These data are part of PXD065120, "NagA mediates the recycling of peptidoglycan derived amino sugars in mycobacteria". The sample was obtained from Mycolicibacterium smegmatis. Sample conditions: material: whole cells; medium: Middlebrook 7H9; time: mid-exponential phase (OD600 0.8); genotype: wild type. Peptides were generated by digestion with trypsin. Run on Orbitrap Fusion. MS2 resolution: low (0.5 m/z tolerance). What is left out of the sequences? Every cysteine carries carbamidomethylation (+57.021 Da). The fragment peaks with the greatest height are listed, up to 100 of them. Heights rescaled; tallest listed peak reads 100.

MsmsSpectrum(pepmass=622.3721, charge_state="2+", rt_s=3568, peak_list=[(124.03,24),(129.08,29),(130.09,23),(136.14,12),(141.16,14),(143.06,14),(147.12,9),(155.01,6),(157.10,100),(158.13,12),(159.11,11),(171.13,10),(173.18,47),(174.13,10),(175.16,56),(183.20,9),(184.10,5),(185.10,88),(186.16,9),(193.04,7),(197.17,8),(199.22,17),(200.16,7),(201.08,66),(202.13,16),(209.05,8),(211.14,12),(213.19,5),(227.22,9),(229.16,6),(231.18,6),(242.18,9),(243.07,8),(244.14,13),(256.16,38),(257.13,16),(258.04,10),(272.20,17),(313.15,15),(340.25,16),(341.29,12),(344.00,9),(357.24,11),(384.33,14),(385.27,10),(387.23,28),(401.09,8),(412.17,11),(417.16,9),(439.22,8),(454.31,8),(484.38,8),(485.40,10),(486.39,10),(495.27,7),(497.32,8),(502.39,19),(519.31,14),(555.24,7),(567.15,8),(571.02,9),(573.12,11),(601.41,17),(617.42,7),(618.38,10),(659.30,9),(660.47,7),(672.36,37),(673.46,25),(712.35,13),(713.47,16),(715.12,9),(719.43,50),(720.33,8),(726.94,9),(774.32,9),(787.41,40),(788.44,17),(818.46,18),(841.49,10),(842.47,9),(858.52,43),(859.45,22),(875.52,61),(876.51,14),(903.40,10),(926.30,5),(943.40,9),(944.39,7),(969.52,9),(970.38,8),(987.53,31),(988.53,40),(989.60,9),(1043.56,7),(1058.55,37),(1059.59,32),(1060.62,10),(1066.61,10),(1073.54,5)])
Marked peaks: a(2) = 157.10, y(1) = 175.16, b(2) = 185.10, y(2)-H2O = 244.14, b(3) = 256.16, y(10)(2+) = 495.27, a(6) = 497.32, y(5) = 519.31, y(6) = 618.38, y(7) = 719.43, y(7) M+1 = 720.33, y(8) = 818.46, y(9) = 875.52, y(9) M+1 = 876.51, y(10) = 988.53, y(10) M+1 = 989.60, y(11) = 1059.59, y(11) M+1 = 1060.62
Proposed peptides:
1) LAALGVTVVGTSR (99%)
Modifications: none | Formula: C54H98N16O17 | Error: +0.0 ppm | Bonds covered: 8 of 12 | Source protein: D-isomer specific 2-hydroxyacid dehydrogenase, NAD-binding (MSMEG_3422, A0QXT8) | Protein positions: 184-196